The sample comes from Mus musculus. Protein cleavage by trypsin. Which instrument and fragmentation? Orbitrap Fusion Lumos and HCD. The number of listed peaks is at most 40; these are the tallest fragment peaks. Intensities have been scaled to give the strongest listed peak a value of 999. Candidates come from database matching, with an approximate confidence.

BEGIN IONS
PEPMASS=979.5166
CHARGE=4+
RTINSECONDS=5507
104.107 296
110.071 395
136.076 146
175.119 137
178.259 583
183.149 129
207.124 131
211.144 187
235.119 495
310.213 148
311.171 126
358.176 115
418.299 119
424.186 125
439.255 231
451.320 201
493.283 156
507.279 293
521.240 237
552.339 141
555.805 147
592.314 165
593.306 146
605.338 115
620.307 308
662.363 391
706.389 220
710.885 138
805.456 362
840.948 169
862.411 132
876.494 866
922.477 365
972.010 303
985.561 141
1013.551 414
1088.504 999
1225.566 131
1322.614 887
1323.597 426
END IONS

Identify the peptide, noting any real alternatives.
{"[TMTpro]-QC[Carbamidomethyl]IVAHPVNPPYYVPLVELVPHPETAPATMDR": 0.99}

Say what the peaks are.
110.071 H immonium, 136.076 Y immonium, 175.119 y(1), 183.149 internal PL-CO, 207.124 internal HP-CO, 211.144 internal PL, 235.119 internal HP, 310.213 internal VPL, 311.171 internal PVN, 358.176 internal PPY, 424.186 internal PYY, 439.255 internal PLVE, 507.279 b(6)²⁺, 521.240 internal PPYY, 552.339 internal PLVEL, 555.805 b(7)²⁺, 593.306 b(2), 605.338 b(8)²⁺, 620.307 internal PPYYV, 662.363 b(9)²⁺, 706.389 b(3), 710.885 b(10)²⁺, 805.456 b(4), 840.948 b(12)²⁺, 862.411 y(8), 876.494 b(5), 922.477 b(13)²⁺, 972.010 b(14)²⁺, 985.561 a(6), 1013.551 b(6), 1088.504 y(10), 1225.566 y(11), 1322.614 y(12)

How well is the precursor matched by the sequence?
The calculated m/z is 979.5119, so the error is +4.8 ppm.

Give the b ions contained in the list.
b2, b3, b4, b5, b6, b7, b8, b9, b10, b12, b13 and b14.

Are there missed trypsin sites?
No site was missed.

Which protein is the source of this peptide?
Lambda-crystallin homolog (Cryl1, Q99KP3), residues 140 to 171.